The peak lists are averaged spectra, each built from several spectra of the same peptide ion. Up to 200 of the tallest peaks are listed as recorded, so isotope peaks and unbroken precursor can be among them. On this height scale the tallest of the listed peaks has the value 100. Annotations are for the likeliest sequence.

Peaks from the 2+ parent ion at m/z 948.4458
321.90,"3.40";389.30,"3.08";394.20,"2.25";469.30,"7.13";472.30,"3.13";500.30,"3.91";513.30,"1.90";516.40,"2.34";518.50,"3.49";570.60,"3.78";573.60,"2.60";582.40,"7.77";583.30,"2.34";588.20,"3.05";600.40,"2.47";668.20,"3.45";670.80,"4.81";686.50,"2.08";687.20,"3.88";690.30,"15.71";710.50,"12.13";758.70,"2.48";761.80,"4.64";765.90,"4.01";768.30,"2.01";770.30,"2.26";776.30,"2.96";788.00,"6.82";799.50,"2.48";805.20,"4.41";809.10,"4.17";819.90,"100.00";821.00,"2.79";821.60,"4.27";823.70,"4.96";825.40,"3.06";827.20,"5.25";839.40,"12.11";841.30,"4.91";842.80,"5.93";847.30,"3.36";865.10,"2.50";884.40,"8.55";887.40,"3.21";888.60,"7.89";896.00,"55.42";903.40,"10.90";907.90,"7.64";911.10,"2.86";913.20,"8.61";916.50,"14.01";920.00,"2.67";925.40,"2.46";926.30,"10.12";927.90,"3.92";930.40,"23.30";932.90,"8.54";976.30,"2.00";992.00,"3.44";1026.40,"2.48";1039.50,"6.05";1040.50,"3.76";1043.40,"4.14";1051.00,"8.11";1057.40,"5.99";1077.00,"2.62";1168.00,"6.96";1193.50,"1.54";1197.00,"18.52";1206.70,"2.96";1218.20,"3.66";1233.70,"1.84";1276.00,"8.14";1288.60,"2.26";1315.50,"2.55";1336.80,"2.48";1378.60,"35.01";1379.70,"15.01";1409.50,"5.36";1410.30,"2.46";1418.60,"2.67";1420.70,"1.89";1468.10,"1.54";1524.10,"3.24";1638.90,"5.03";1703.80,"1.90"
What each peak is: 469.30 y3, 500.30 b4-H2O, 582.40 y4, 583.30 y4 isotope, 690.30 y11++, 710.50 y5, 819.90 y13++, 839.40 y6, 884.40 y14++, 916.50 a8, 926.30 b8-H2O, 1039.50 b9-H2O, 1057.40 b9, 1378.60 y11, 1379.70 y11 isotope, 1638.90 y13, 1703.80 b14-H2O
Top hit: EQPYPDDVLEQLM[+15.9949]FR - secure
Theoretical neutral mass: 1894.8771 Da | Matched intensity: 43% | Protein: Protein kti12 (kti12, Q9P7V4) | Position in protein: 129-143 | Species: Schizosaccharomyces pombe

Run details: Derived from Schizosaccharomyces pombe. Method used for fragmentation: CID. The fragment scans are low resolution (about ±0.5 m/z).